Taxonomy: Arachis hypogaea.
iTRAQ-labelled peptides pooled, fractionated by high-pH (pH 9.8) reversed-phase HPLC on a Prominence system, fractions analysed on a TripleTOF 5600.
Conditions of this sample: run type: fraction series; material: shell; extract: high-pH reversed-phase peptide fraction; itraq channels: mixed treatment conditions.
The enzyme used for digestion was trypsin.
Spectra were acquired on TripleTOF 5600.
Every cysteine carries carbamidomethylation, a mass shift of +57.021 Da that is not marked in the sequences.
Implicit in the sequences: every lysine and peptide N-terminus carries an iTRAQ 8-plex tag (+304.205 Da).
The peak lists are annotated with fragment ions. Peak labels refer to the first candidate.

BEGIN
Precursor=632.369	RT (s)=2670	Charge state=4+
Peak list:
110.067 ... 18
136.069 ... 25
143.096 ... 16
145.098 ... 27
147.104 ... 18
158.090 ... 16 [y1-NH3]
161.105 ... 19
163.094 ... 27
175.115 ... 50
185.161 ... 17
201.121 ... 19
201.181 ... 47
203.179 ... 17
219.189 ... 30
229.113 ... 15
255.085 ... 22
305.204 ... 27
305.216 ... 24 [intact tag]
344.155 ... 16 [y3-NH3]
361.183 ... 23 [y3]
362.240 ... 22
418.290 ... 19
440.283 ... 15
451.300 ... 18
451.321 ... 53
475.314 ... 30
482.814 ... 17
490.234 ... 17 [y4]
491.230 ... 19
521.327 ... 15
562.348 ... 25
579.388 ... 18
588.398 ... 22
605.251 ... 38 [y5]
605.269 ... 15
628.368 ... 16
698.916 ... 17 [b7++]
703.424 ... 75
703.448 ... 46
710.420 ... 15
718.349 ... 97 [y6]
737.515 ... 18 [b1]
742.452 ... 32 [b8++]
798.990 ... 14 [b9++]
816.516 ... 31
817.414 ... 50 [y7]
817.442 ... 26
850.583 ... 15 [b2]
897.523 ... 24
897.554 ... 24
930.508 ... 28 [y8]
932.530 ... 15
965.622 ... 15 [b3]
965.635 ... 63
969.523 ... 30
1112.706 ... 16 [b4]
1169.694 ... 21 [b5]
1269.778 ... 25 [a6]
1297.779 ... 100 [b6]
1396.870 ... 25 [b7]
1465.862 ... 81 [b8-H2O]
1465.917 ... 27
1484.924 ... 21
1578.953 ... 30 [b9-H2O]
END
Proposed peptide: KIDFGQVSLLVLDEADR
Conf.: secure
Mods: only the fixed ones
Explained intensity: 40%
Backbone bonds with an ion: 14 of 16
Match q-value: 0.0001
Observed mass: 2525.447 Da